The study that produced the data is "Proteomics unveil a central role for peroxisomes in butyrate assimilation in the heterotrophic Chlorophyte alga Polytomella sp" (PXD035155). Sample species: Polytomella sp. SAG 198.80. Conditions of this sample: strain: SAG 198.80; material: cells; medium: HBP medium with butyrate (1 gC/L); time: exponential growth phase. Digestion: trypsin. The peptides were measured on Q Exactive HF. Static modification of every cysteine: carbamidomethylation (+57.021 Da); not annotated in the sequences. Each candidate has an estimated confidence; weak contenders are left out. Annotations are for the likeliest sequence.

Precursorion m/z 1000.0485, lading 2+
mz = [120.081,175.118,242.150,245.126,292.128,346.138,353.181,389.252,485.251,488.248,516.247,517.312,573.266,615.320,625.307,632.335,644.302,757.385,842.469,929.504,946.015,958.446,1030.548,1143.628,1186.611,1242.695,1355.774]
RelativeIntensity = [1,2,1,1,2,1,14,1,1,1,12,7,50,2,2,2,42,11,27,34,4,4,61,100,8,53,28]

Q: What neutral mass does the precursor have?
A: Multiplying (m/z − 1.00728) by 2 gives a neutral mass of 1998.082 Da.

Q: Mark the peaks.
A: [(175.118, "y(1) +R"), (389.252, "y(3) +TL"), (517.312, "y(4) +Q"), (632.335, "y(5) +D"), (842.469, "y(7) +PL"), (929.504, "y(8) +S"), (1030.548, "y(9) +T"), (1143.628, "y(10) +L"), (1242.695, "y(11) +V"), (1355.774, "y(12) +L"), (353.181, "b(3) +(pyro)-QIQ"), (516.247, "b(4) +Y"), (573.266, "b(5) +G"), (644.302, "b(6) +A"), (757.385, "b(7) +L"), (488.248, "a(4)"), (242.150, "int IQ"), (292.128, "int QY")]

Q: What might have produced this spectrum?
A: (pyro)-QIQYGALVLTSPLDQTLR
Match confidence: very high, 99%